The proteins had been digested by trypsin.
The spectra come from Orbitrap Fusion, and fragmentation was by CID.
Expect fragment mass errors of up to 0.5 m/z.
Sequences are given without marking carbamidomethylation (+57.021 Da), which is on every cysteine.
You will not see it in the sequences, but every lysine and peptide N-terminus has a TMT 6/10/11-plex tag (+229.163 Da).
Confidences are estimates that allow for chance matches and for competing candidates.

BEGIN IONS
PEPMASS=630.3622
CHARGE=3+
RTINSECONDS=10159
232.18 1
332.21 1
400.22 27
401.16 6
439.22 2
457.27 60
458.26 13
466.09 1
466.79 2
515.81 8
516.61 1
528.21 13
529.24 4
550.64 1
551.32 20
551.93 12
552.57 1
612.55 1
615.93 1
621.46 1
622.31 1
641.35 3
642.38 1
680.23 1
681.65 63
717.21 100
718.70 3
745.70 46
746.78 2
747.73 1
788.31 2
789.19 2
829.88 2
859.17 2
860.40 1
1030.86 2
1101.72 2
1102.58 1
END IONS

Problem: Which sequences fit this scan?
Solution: TDGLTTLVAFLAGPAGR - 0.99

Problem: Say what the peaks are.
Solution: {"400.22": "y4", "401.16": "y4 iso1", "457.27": "y5", "458.26": "y5 iso1", "515.81": "b8++", "528.21": "y6", "529.24": "y6 iso1", "551.32": "b9++", "641.35": "y7", "642.38": "y7 iso1", "681.65": "b11++", "717.21": "b12++ or b5", "745.70": "b13++", "829.88": "b15++", "1101.72": "b9", "1102.58": "b9 iso1"}

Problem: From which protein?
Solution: Uncharacterized protein (PAPYR_698, A0ABQ8UU90), residues 432 to 448.

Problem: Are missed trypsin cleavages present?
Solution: None present.